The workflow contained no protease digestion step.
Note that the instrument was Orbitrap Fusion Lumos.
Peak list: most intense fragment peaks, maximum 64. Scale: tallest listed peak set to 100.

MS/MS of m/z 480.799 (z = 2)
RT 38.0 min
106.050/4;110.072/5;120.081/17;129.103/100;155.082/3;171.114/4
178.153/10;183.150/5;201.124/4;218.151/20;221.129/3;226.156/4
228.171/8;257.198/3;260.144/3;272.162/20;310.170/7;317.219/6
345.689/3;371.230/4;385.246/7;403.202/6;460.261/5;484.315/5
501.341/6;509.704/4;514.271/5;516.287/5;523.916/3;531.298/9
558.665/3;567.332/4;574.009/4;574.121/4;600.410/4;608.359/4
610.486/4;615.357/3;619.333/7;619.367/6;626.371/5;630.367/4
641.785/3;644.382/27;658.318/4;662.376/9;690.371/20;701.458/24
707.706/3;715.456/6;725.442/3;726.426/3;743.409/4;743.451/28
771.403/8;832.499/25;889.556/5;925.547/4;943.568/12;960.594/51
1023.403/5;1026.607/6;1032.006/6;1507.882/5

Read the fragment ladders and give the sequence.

Precursor (2+) at m/z 480.799: neutral mass 959.583 Da.

Stepping through the y ions from the C-terminus, beginning from water plus a proton (19.018):
y2 218.151: +199.133 = a mass that would fit A + K
y3 317.219: +99.068 = V
y5 501.341: +184.122 = a mass that would fit A + L/I
y6 600.410: +99.069 = V
y7 701.458: +101.048 = T
y8 832.499: +131.041 = M
From the final y ion to the full peptide (MH+): 128.09 = K

Start at 1.007 (a proton) and follow the b series from the N-terminus:
b2 260.144: +259.137 = a mass that would fit K + M
b4 460.261: +200.117 = a mass that would fit L/I + S, or T + V
b5 531.298: +71.037 = A
b6 644.382: +113.084 = L/I
b7 743.451: +99.069 = V
Gap between the last b ion and the whole peptide (MH+, less water): 199.13 = a mass that would fit A + K

So far the sequence reads KMTVALV<199.133>, with masses in place of the unread parts. Leu and Ile weigh the same, so both are written L.

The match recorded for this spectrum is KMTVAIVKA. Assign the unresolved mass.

The gap of 199.133 is KA, calculated 199.132.
Calculated mass 959.584 Da; observed 959.583 Da.

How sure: very high, 99%
Ion assignments:
- 218.151: y2
- 317.219: y3
- 501.341: y5
- 600.410: y6
- 701.458: y7
- 832.499: y8
- 260.144: b2
- 460.261: b4
- 531.298: b5
- 644.382: b6
- 743.451: b7
- 201.124: y2-NH3
- 484.315: y5-NH3
- 514.271: b5-NH3
- 626.371: b6-H2O
- 725.442: b7-H2O
- 726.426: b7-NH3
- 715.456: a7
- 960.594: parent
- 272.162: TVA internal
- 385.246: TVAI internal
- 403.202: MTVA internal